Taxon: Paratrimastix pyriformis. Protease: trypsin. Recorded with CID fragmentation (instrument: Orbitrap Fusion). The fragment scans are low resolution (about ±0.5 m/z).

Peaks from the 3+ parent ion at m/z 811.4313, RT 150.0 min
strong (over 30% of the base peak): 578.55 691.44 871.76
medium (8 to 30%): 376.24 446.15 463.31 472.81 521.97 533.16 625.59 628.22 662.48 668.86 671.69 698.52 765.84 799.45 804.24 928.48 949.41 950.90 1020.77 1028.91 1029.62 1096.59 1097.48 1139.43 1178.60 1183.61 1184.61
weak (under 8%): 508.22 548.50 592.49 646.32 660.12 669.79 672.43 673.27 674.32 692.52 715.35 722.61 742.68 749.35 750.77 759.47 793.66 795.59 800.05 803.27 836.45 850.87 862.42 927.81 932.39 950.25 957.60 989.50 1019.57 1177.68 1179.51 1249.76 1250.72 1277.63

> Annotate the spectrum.
376.24 y(1), 463.31 y(2), 578.55 y(3), 625.59 y(9)^2, 668.86 y(10)^2, 691.44 y(4), 692.52 y(4) 13C, 749.35 b(4), 750.77 b(11)^2, 799.45 y(12)^2, 836.45 b(5), 862.42 b(13)-H2O^2, 871.76 b(13)^2, 928.48 b(14)^2, 949.41 b(6), 950.25 b(6) 13C, 989.50 y(7), 1096.59 b(7), 1097.48 b(7) 13C, 1183.61 b(8), 1184.61 b(8) 13C, 1249.76 y(9), 1250.72 y(9) 13C

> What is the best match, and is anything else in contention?
[+229.1629]-ENFESLFSPYGQIIDSK[+229.1629], 99%